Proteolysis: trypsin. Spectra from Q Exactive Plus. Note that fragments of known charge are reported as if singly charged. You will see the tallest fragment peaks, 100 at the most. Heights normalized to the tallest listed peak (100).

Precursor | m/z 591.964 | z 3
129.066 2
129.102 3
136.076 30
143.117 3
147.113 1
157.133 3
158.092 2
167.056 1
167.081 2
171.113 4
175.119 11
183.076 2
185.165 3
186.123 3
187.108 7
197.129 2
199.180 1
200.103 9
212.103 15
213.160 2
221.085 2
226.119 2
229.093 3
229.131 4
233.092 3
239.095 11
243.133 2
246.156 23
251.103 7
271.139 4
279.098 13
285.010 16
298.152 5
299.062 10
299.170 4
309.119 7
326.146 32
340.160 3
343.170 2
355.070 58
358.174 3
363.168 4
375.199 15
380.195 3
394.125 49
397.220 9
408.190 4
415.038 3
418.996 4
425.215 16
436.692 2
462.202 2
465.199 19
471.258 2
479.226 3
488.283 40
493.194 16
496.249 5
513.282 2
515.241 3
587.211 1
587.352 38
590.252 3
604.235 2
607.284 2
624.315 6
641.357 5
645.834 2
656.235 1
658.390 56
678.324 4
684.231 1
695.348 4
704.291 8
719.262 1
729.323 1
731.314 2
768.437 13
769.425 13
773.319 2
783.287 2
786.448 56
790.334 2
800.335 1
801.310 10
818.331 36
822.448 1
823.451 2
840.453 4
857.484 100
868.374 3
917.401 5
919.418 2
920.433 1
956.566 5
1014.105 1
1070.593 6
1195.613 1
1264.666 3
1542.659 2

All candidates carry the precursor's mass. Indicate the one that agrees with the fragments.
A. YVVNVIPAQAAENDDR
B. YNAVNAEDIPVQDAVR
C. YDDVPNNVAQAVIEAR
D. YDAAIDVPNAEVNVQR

(C)
Matched b and y ions by option: 2 for A, 1 for B, 17 for C and 2 for D.

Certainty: near certain, 99%
Assigned peaks: immonium Y at 136.076, int(VA-CO) at 143.117, y1-NH3 at 158.092, int(VA) at 171.113, y1 at 175.119, int(VI-CO) at 185.165, int(VP) at 197.129, int(AQ) at 200.103, int(PN) at 212.103, int(VI) at 213.160, int(NN) at 229.093, y2-NH3 at 229.131, int(IE) at 243.133, y2 at 246.156, a2 at 251.103, int(AQA) at 271.139, b2 at 279.098, int(VAQ) at 299.170, int(PNN) at 326.146, y3-NH3 at 358.174, y3 at 375.199, b3 at 394.125, int(VPNN) at 425.215, a4 at 465.199, y4-NH3 at 471.258, y4 at 488.283, b4 at 493.194, int(PNNVA) at 496.249, y5 at 587.352, b5 at 590.252, int(PNNVAQ) at 624.315, y12 2+ at 641.357, y6 at 658.390, b6 at 704.291, y7-H2O at 768.437, y7-NH3 at 769.425, y7 at 786.448, a7 at 790.334, b7-NH3 at 801.310, b7 at 818.331, y8-NH3 at 840.453, y8 at 857.484, b8 at 917.401, y10 at 1070.593, y12-NH3 at 1264.666